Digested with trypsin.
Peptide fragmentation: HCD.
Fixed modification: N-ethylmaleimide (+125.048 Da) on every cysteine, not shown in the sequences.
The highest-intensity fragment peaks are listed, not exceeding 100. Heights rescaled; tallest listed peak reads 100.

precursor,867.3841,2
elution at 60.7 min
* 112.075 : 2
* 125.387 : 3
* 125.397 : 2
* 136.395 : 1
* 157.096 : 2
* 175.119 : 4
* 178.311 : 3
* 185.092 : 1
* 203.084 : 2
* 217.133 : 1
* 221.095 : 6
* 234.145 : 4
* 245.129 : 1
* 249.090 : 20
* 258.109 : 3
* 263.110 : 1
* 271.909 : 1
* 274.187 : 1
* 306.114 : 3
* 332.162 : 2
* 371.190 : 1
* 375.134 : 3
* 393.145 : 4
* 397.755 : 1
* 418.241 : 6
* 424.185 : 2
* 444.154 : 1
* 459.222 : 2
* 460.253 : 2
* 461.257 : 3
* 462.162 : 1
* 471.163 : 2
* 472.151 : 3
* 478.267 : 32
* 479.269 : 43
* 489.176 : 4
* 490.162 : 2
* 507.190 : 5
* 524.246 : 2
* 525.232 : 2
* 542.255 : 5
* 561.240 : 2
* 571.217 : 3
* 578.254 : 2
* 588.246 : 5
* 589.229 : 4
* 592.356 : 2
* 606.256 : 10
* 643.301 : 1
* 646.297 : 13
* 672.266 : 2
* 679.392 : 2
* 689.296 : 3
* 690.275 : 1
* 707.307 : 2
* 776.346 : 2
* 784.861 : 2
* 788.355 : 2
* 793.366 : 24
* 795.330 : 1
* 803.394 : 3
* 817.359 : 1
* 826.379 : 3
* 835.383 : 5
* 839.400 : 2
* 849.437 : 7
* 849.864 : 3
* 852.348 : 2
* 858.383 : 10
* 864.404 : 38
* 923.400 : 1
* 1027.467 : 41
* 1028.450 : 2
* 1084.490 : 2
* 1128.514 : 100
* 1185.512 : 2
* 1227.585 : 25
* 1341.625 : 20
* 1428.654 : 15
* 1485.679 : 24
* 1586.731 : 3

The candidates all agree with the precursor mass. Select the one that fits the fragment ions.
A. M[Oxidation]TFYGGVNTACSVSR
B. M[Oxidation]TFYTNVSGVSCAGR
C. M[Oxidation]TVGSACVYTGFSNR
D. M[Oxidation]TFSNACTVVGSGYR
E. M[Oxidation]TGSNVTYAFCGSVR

Option E.

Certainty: 0.99
Matched peaks: 1128.51 [y9], 1027.47 [y8], 864.40 [y7], 1227.59 [y10], 1485.68 [y13], 793.37 [y6], 249.09 [b2], 1341.63 [y11], 1428.65 [y12], 646.30 [y5], 606.26 [b6], 858.38 [parent-H2O²⁺], 221.10 [a2], 418.24 [y4], 588.25 [b6-H2O], 507.19 [b5], 542.26 [b6-CH4SO], 835.38 [parent-CH4SO²⁺], 393.15 [b4], 589.23 [b6-NH3], 489.18 [b5-H2O], 175.12 [y1], 375.13 [b4-H2O], 689.30 [b7-H2O], 1586.73 [y14], 306.11 [b3], 776.35 [y6-NH3], 784.86 [y14-H2O²⁺], 707.31 [b7], 490.16 [b5-NH3], 923.40 [b9-H2O], 643.30 [b7-CH4SO], 274.19 [y2], 690.28 [b7-NH3], 185.09 [b2-CH4SO]